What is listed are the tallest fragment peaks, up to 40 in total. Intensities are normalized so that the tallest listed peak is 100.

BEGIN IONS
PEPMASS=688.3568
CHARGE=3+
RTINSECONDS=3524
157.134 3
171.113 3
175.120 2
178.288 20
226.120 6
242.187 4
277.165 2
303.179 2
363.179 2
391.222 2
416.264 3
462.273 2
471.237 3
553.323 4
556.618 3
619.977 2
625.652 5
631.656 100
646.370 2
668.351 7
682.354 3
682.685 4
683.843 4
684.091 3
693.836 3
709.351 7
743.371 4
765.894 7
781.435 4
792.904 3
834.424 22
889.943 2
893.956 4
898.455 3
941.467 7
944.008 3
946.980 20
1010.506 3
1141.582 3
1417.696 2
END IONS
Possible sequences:
  GLPQHLFESLC[Carbamidomethyl]IDHLQR (99%)
Mods: carbamidomethylation on C11 | Chemical formula: C91H143N27O26S | Theoretical neutral mass: 2062.0418 Da | Share of listed intensity explained: 75% | Measured neutral mass: 2062.049 Da | Stretches of unproven order: G1-L2, F7-E8, S9-L10
Marked peaks: 171.113 [b2], 175.120 [y1], 277.165 [y4^2], 303.179 [y2], 363.179 [PQH internal], 391.222 [y6^2], 416.264 [y3], 471.237 [y7^2], 553.323 [y4], 631.656 [y15^3], 646.370 [b6], 668.351 [y5], 682.354 [parent-H2O^3], 682.685 [parent-NH3^3], 709.351 [y11^2], 765.894 [y12^2], 781.435 [y6], 834.424 [y13^2], 889.943 [y14-NH3^2], 898.455 [y14^2], 941.467 [y7], 946.980 [y15^2], 1141.582 [y9], 1417.696 [y11]

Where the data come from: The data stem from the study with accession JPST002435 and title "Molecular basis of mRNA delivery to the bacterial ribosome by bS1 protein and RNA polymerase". Taxon: Escherichia coli. Sample details: fraction: peptide SEC fraction 8. Digestion of the proteins employed trypsin. Spectra were acquired by HCD fragmentation; the instrument was Orbitrap Fusion Lumos.